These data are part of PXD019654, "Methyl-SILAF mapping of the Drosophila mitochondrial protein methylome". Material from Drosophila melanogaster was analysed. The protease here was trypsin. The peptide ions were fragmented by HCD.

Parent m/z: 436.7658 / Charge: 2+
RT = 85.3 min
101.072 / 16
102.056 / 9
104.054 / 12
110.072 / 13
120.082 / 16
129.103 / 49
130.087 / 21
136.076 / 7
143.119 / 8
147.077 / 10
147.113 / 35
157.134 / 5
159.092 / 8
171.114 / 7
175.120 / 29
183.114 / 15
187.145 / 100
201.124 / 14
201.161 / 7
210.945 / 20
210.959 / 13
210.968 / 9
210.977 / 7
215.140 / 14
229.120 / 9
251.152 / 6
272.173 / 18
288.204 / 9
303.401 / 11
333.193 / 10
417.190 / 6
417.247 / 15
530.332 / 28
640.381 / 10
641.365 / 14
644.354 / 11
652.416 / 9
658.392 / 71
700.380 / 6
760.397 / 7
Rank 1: TIQLLER [75%]; alternatively TLQIIER [20%]
Neutral mass: 871.517 Da
Matched peaks for the leading candidate:
m/z 187.15: a2
m/z 658.39: y5
m/z 175.12: y1
m/z 530.33: y4
m/z 101.07: imm(Q)
m/z 417.25: y3
m/z 215.14: b2
m/z 641.37: y5-NH3
m/z 640.38: y5-H2O
m/z 102.06: imm(E)